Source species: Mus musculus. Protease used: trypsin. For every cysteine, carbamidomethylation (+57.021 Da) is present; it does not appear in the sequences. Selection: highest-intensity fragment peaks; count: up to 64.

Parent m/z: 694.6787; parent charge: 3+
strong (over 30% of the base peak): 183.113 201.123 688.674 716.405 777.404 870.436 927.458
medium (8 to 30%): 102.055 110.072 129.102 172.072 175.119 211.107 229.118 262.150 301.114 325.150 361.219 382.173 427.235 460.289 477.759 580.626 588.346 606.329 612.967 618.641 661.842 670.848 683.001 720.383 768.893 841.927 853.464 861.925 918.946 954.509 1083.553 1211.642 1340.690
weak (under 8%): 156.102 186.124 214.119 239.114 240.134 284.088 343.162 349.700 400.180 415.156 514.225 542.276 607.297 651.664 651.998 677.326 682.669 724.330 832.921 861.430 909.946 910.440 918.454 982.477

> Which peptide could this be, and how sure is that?
EVNGENVEKETHQQVVSR (prob. 99%)

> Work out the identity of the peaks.
175.12 y1 +R | 262.15 y2 +S | 361.22 y3 +V | 460.29 y4 +V | 588.35 y5 +Q | 716.41 y6 +Q | 853.46 y7 +H | 427.24 y7^2 | 954.51 y8 +T | 477.76 y8^2 | 1083.55 y9 +E | 542.28 y9^2 | 1211.64 y10 +K | 606.33 y10^2 | 1340.69 y11 +E | 670.85 y11^2 | 720.38 y12^2 +V | 777.40 y13^2 +N | 841.93 y14^2 +E | 870.44 y15^2 +G | 580.63 y15^3 | 927.46 y16^2 +N | 618.64 y16^3 | 651.66 y17^3 +V | 229.12 b2 +EV | 343.16 b3 +N | 400.18 b4 +G | 349.70 y6-H2O^2 | 661.84 y11-H2O^2 | 768.89 y13-NH3^2 | 832.92 y14-H2O^2 | 861.43 y15-H2O^2 | 861.93 y15-NH3^2 | 918.45 y16-H2O^2 | 918.95 y16-NH3^2 | 211.11 b2-H2O | 325.15 b3-H2O | 382.17 b4-H2O | 724.33 b7-H2O | 102.06 a1 | 201.12 a2 | 688.67 precursor-H2O^3 | 172.07 int NG | 186.12 int VN-CO | 214.12 int VN | 239.11 int TH | 301.11 int NGE | 415.16 int NGEN | 110.07 imm H | 652.00 y17^3 13C